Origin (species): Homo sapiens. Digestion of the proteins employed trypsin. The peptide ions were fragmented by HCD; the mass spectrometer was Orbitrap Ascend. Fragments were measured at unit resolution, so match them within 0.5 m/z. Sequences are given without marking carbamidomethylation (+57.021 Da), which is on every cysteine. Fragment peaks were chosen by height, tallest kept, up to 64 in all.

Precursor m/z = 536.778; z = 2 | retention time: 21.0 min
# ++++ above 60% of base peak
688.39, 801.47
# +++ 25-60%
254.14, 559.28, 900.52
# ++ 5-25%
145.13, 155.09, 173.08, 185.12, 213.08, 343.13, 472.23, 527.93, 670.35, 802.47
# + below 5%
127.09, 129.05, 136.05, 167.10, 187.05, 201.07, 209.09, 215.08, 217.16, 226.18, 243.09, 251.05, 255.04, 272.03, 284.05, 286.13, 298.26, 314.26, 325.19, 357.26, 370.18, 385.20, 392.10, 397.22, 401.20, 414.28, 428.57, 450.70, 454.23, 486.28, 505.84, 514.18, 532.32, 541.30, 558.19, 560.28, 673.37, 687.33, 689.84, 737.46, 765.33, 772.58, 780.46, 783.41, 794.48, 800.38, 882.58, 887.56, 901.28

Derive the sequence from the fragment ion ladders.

The neutral mass of the precursor (m/z 536.778, 2+) is 1071.541 Da.

Starting from water plus a proton (19.018), the y series reads from the C-terminus:
y 185.12: +166.10 = residues left unassigned
y 343.13: +158.01 = possibly A + S, or G + T (order not shown)
y 472.23: +129.10 = E
y 559.28: +87.05 = S
y 688.39: +129.11 = E
y 801.47: +113.08 = L/I
y 900.52: +99.05 = V
Difference between MH+ and the last y ion: 172.03 = possibly A + T, or D + G (order not shown)

b series (read from the N-terminus; start 1.007, a proton):
b2 173.08: +172.07 = possibly A + T, or D + G (order not shown)
b3 272.03: +98.95 = V
b4 385.20: +113.17 = L/I

Combined: <gap 172.07>VLESE<gap 158.01><gap 166.10>. These steps give only the mass of each gap. L is written for L/I.

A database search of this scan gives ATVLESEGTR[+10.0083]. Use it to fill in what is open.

Gap 172.07 -> AT (172.085)
Gap 158.01 -> GT (158.069)
Gap 166.10 -> R[+10.0083] (166.109)
The whole peptide comes to 1071.544 Da, against 1071.541 measured.

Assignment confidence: firm
Fragment matches: 145.13 -> a2, 155.09 -> b2-H2O, 173.08 -> b2, 185.12 -> y1, 254.14 -> b3-H2O, 272.03 -> b3, 343.13 -> y3, 385.20 -> b4, 401.20 -> y7++, 454.23 -> y4-H2O, 472.23 -> y4, 486.28 -> a5, 527.93 -> precursor-H2O++, 541.30 -> y5-H2O, 559.28 -> y5, 560.28 -> y5 isotope, 670.35 -> y6-H2O, 688.39 -> y6, 783.41 -> y7-H2O, 801.47 -> y7, 802.47 -> y7 isotope, 882.58 -> y8-H2O, 900.52 -> y8